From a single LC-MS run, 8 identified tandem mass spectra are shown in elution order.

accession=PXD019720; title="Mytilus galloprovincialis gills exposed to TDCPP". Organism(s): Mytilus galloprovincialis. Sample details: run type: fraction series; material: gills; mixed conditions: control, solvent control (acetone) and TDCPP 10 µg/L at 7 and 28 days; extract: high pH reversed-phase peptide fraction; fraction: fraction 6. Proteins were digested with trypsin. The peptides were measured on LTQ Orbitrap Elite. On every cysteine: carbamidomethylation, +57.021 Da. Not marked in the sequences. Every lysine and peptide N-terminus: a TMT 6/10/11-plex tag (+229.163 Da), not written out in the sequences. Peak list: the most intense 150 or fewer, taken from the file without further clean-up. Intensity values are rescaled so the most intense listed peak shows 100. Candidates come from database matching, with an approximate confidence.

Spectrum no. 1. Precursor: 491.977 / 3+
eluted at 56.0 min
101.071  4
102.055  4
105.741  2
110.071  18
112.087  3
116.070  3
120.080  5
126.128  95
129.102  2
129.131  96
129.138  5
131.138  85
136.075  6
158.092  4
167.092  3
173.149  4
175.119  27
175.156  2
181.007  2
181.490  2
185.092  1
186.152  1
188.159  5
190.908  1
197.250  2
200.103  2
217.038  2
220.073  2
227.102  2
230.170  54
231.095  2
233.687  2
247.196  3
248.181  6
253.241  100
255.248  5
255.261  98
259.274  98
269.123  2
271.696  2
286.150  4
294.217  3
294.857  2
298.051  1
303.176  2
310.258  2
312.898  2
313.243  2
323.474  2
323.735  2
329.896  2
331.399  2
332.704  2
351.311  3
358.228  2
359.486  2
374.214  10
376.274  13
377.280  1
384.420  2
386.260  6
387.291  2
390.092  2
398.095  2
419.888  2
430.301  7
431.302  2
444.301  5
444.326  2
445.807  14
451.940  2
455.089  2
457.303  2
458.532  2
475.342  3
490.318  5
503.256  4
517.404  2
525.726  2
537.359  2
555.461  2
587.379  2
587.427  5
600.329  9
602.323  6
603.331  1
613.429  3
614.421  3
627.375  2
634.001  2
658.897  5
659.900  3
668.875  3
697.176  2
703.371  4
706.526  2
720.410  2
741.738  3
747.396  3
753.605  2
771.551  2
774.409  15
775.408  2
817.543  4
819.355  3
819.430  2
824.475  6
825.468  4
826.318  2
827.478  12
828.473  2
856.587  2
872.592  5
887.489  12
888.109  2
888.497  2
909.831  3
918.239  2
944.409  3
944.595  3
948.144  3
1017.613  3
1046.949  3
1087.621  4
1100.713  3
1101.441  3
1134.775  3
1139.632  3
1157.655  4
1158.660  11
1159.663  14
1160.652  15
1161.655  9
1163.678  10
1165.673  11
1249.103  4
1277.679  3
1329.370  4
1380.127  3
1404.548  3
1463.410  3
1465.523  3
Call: KIATVEAQR
P(correct): 0.90
Theoretical neutral mass: 1472.9081 Da; Intensity explained: 39%
Assigned peaks: 101.071 Imm-Q, 102.055 Imm-E, 112.087 Imm-R-NH3, 126.128 tag reporter, 129.131 tag reporter, 129.138 tag reporter, 131.138 tag reporter, 158.092 y1-NH3, 175.119 y1, 230.170 intact tag, 286.150 y2-NH3, 294.217 b1++, 303.176 y2, 374.214 y3, 503.256 y4, 587.427 b1, 602.323 y5, 603.331 y5 M+1, 703.371 y6, 771.551 b3, 774.409 y7, 775.408 y7 M+1, 872.592 b4, 887.489 y8, 888.497 y8 M+1, 1100.713 b6

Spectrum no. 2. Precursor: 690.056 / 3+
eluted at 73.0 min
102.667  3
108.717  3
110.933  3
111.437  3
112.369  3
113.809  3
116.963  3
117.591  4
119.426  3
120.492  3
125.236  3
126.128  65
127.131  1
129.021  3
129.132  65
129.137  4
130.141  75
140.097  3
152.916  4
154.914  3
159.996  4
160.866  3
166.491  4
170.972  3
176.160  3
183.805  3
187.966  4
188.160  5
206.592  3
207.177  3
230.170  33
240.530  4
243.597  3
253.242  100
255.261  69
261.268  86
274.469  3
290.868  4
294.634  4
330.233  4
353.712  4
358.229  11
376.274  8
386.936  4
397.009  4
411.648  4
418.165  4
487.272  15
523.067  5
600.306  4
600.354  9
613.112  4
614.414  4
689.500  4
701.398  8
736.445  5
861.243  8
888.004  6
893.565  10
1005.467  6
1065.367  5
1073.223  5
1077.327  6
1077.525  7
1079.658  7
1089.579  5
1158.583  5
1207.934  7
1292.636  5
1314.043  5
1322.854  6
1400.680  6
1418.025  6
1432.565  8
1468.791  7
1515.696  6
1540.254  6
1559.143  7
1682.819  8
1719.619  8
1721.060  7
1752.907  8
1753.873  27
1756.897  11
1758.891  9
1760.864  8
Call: QEITCQSVCKK
P(correct): 0.90
Theoretical neutral mass: 2067.1425 Da; Intensity explained: 35%
Assigned peaks: 126.128 tag reporter, 127.131 tag reporter, 129.132 tag reporter, 129.137 tag reporter, 130.141 tag reporter, 230.170 intact tag, 330.233 a1, 358.229 b1, 376.274 y1, 487.272 b2, 600.354 b3, 701.398 b4, 893.565 y3, 1079.658 y5, 1158.583 b8-NH3, 1468.791 y8

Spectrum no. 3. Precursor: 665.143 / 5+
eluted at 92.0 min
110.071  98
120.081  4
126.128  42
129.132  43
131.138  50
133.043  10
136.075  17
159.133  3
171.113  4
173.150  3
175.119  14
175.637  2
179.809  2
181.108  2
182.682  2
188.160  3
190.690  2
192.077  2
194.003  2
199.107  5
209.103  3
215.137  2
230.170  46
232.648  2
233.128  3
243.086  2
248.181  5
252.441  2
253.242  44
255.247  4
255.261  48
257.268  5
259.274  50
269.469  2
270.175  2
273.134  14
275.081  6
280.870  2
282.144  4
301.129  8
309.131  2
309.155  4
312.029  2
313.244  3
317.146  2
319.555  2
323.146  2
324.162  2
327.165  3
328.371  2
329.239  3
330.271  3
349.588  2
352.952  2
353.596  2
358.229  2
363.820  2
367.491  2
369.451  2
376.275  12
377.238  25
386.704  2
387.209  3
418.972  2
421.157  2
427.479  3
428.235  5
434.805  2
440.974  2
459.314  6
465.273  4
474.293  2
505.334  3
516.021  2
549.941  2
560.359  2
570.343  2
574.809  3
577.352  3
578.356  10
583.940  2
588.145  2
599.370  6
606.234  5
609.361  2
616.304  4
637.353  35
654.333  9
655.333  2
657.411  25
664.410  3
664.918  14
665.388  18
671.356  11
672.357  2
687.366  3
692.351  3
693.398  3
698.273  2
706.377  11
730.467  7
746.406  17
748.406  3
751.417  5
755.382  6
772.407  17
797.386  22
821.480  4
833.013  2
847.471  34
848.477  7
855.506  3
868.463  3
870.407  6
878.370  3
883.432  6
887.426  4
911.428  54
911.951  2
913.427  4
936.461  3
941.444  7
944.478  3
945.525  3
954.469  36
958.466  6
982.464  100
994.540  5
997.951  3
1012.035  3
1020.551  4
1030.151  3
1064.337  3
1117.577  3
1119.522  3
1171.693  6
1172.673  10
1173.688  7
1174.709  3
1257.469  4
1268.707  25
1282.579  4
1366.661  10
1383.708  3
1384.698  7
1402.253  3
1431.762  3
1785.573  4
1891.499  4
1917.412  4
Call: FPYCNAHYPTTKPTQVADTPENRR
P(correct): 0.99
Theoretical neutral mass: 3320.6766 Da; Intensity explained: 59%
Assigned peaks: 110.071 Imm-H, 120.081 Imm-F, 126.128 tag reporter, 129.132 tag reporter, 131.138 tag reporter, 133.043 Imm-C(cam), 136.075 Imm-Y, 171.113 internal-VA, 175.119 y1, 181.108 internal-AH-CO, 199.107 internal-PT, 209.103 internal-AH, 230.170 intact tag, 273.134 internal-HY-CO, 275.081 internal-CN, 301.129 internal-HY, 309.155 internal-PTQ-H2O, 323.146 internal-NAH, 327.165 internal-PTQ, 377.238 b1, 386.704 y6++, 421.157 internal-PYC, 428.235 y3-NH3, 459.314 internal-TK, 474.293 b2, 560.359 internal-TTK, 606.234 internal-PYCNA, 609.361 a3, 637.353 b3, 654.333 y5-NH3, 655.333 y5-NH3 M+1, 657.411 internal-PTTK, 671.356 y5, 672.357 y5 M+1, 692.351 y12++, 755.382 y6-NH3, 772.407 y6, 797.386 b4, 855.506 internal-PTTKPT, 870.407 y7-NH3, 883.432 a5, 887.426 y7, 911.428 b5, 941.444 y8-NH3, 954.469 a6, 958.466 y8, 982.464 b6, 1012.035 y16-NH3++, 1020.551 y16++, 1119.522 b7, 1282.579 b8, 1366.661 y12-NH3, 1383.708 y12

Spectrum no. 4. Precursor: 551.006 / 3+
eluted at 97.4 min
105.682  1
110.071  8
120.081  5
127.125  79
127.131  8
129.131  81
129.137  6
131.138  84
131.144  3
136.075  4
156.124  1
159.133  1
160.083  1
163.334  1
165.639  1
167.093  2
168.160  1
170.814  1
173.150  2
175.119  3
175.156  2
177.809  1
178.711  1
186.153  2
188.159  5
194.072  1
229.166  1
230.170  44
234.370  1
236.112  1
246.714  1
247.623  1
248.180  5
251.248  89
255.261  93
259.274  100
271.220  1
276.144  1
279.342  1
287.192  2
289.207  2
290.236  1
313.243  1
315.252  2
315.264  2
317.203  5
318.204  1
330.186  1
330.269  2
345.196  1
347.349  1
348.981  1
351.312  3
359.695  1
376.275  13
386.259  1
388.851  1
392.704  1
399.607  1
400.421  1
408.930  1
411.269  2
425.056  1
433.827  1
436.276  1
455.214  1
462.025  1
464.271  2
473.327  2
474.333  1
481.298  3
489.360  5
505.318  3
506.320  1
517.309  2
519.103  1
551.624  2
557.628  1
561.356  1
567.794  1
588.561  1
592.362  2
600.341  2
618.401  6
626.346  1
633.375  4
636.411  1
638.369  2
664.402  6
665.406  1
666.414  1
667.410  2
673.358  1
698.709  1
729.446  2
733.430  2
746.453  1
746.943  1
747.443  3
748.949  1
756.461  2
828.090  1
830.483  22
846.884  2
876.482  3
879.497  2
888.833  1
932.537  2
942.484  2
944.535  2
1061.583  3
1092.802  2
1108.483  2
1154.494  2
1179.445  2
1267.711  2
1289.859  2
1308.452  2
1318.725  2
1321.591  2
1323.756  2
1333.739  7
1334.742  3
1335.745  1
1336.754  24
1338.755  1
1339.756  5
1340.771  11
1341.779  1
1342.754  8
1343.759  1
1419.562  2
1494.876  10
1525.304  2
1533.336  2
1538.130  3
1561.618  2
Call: SFKPDELK
P(correct): 0.90
Theoretical neutral mass: 1649.9961 Da; Intensity explained: 41%
Assigned peaks: 120.081 Imm-F, 127.125 tag reporter, 127.131 tag reporter, 129.131 tag reporter, 129.137 tag reporter, 131.138 tag reporter, 131.144 tag reporter, 230.170 intact tag, 289.207 a1, 317.203 b1, 318.204 b1 M+1, 376.275 y1, 411.269 b3++, 436.276 a2, 464.271 b2, 489.360 y2, 517.309 b5++, 618.401 y3, 638.369 b7++, 733.430 y4, 830.483 y5

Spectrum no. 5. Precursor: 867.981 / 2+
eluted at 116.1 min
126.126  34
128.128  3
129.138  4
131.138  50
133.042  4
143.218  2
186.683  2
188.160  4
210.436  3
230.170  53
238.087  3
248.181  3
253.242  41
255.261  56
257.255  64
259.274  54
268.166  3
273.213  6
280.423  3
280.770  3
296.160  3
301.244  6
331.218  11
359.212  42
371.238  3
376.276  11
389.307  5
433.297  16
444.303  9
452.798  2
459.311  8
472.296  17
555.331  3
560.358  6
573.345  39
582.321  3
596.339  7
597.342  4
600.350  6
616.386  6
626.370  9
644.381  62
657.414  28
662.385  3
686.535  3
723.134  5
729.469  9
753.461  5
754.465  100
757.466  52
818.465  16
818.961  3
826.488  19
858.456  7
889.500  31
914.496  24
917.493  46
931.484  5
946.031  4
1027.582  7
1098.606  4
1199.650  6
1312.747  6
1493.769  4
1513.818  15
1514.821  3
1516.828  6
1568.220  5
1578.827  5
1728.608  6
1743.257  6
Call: EITALCPPTM[+15.9949]K
P(correct): 0.99
Theoretical neutral mass: 1733.9462 Da; Intensity explained: 63%
Assigned peaks: 126.126 tag reporter, 128.128 tag reporter, 129.138 tag reporter, 131.138 tag reporter, 133.042 Imm-C(cam), 230.170 intact tag, 296.160 internal-PPT, 331.218 a1, 359.212 b1, 376.276 y1, 444.303 a2, 459.311 y2-CH4SO, 472.296 b2, 555.331 b3-H2O, 560.358 y3-CH4SO, 573.345 b3, 616.386 a4, 626.370 b4-H2O, 644.381 b4, 657.414 y4-CH4SO, 729.469 a5, 754.465 y5-CH4SO, 757.466 b5, 818.465 y5, 889.500 a6, 914.496 y6-CH4SO, 917.493 b6, 1027.582 y7-CH4SO, 1312.747 y10-CH4SO

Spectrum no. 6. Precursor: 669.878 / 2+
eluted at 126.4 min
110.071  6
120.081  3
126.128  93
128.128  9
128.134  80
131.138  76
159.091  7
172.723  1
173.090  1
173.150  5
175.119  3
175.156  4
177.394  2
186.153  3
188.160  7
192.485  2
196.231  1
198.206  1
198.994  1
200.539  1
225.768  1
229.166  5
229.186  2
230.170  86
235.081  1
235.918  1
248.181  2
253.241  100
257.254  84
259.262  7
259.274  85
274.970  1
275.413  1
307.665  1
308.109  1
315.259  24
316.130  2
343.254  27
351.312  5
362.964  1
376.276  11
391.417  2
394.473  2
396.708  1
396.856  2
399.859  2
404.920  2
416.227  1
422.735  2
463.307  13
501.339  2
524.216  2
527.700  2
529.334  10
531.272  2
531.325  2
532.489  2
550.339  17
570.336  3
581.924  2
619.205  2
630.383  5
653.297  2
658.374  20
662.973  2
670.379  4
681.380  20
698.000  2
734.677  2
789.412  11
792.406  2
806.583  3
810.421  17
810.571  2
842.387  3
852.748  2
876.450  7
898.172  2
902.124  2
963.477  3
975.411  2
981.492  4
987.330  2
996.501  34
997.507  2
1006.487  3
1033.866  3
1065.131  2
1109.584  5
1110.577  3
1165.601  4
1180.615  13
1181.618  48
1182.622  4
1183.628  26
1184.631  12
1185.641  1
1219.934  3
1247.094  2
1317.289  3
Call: IWEMSSK
P(correct): 0.99
Theoretical neutral mass: 1337.7419 Da; Intensity explained: 52%
Assigned peaks: 126.128 tag reporter, 128.128 tag reporter, 128.134 tag reporter, 131.138 tag reporter, 159.091 Imm-W, 230.170 intact tag, 315.259 a1, 343.254 b1, 376.276 y1, 396.708 y5-H2O++, 463.307 y2, 501.339 a2, 529.334 b2, 550.339 y3, 630.383 a3, 658.374 b3, 681.380 y4, 789.412 b4, 792.406 y5-H2O, 810.421 y5, 876.450 b5, 963.477 b6, 996.501 y6, 997.507 y6 M+1

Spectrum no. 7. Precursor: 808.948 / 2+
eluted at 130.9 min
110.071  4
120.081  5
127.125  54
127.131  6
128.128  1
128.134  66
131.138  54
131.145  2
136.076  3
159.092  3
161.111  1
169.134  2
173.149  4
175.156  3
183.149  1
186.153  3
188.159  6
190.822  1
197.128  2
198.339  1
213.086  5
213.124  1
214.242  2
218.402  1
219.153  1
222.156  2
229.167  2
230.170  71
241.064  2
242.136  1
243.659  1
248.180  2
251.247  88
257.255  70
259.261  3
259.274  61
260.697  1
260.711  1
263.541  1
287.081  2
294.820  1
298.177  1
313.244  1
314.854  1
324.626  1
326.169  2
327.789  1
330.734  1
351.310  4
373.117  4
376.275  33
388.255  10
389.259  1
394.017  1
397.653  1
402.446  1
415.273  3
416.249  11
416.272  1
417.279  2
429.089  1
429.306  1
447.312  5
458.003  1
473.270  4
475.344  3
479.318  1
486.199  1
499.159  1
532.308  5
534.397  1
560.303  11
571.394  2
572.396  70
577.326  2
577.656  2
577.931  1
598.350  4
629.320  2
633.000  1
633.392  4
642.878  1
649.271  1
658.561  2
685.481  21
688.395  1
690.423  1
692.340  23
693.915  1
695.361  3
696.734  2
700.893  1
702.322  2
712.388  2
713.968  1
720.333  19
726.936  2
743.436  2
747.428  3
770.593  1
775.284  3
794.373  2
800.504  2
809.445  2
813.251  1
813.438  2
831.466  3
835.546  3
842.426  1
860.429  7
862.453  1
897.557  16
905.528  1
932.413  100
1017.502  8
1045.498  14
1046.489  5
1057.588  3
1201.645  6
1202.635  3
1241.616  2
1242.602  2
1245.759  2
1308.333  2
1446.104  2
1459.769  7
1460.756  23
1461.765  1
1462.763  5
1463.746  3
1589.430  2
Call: WGSCPDIPVK
P(correct): 0.99
Theoretical neutral mass: 1615.8798 Da; Intensity explained: 59%
Assigned peaks: 127.125 tag reporter, 127.131 tag reporter, 128.128 tag reporter, 128.134 tag reporter, 131.138 tag reporter, 131.145 tag reporter, 159.092 Imm-W, 230.170 intact tag, 326.169 internal-PDI, 373.117 internal-CPD, 376.275 y1, 388.255 a1, 389.259 a1 M+1, 416.249 b1, 473.270 b2, 475.344 y2, 486.199 internal-CPDI, 532.308 a3, 560.303 b3, 572.396 y3, 685.481 y4, 692.340 a4, 702.322 b4-H2O, 720.333 b4, 800.504 y5, 897.557 y6, 932.413 b6, 1017.502 a7, 1045.498 b7, 1057.588 y7, 1201.645 y9, 1241.616 b9

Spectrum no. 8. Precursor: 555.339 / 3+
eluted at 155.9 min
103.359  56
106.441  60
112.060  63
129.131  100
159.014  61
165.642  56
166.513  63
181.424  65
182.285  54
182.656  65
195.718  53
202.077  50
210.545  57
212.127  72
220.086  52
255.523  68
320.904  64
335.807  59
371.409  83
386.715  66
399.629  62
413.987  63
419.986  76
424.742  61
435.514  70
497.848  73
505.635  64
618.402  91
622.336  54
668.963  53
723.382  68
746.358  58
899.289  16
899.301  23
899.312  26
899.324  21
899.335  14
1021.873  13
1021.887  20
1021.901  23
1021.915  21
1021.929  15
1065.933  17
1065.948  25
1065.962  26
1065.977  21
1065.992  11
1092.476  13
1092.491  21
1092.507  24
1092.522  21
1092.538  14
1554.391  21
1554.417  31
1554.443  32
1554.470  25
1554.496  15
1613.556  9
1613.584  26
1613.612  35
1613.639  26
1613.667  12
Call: TGAYTIPILEK
P(correct): 0.90
Theoretical neutral mass: 1662.9962 Da; Intensity explained: 12%
Assigned peaks: 129.131 tag reporter, 618.402 y3, 622.336 b4, 723.382 b5